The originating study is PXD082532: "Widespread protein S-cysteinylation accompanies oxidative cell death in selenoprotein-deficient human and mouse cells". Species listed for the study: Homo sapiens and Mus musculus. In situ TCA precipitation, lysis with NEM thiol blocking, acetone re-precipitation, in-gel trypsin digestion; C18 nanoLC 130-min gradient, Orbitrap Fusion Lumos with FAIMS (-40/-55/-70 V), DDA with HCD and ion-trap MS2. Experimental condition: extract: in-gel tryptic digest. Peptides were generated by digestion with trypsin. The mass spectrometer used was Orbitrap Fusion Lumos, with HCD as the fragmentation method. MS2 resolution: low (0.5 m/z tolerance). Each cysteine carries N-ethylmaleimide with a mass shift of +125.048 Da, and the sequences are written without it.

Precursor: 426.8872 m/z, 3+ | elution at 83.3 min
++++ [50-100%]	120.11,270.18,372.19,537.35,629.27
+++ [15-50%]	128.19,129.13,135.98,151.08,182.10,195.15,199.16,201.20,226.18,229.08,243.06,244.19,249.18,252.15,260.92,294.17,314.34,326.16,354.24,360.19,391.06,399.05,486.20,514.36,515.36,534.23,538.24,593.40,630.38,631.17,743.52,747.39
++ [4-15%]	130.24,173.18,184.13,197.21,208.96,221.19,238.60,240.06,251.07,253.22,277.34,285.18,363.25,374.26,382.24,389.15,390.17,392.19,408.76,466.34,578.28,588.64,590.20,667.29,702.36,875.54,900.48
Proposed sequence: (+42.01)-RAPFDLFENK
Chance of being right: 85%
Could also be: none
Molecular formula: C59H87N15O17
Share of listed intensity explained: 41%
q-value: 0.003
Observed mass: 1277.640 Da
Order not fixed by the main ion series: N9-K10
Peak assignments:
  120.11 imm. F
  129.13 y1-H2O
  184.13 b3^2
  199.16 b1
  243.06 y2-H2O
  252.15 b2-H2O
  260.92 y2
  270.18 b2
  326.16 y5^2
  390.17 y3
  514.36 b4
  537.35 y4
  538.24 y4 isotope
  629.27 b5
  630.38 b5 isotope